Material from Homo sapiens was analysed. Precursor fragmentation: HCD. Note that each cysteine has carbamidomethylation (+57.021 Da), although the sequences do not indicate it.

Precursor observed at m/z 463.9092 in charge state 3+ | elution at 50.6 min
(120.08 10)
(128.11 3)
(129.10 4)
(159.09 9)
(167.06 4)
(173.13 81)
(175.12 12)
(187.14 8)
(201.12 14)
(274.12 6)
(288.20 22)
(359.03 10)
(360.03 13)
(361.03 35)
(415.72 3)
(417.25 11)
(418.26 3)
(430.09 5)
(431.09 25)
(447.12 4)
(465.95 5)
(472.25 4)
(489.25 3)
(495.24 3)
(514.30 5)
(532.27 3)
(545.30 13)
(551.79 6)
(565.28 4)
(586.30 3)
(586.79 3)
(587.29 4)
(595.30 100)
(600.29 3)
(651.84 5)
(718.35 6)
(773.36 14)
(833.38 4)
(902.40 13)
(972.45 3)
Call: SLSIRDWDEIR
Confidence in the match: high
Modified residues: none
Monoisotopic mass: 1388.7048 Da
Precursor mass error: +0.7 ppm
Intensity explained: 60%
Bonds covered: 10 of 10
From protein: Tyrosine-protein kinase Yes (YES1, P07947)
Protein positions: 195-205
Taxon: Homo sapiens
Measured neutral mass: 1388.706 Da
Order not fixed by the main ion series: none
Annotated peaks: 175.12 -> y1 | 288.20 -> y2 | 417.25 -> y3 | 532.27 -> y4 | 718.35 -> y5 | 833.38 -> y6 | 495.24 -> y7++ | 551.79 -> y8++ | 595.30 -> y9++ | 651.84 -> y10++ | 201.12 -> b2 | 972.45 -> y7-NH3 | 586.30 -> y9-H2O++ | 586.79 -> y9-NH3++ | 173.13 -> a2 | 472.25 -> int(SIRD) | 159.09 -> imm. W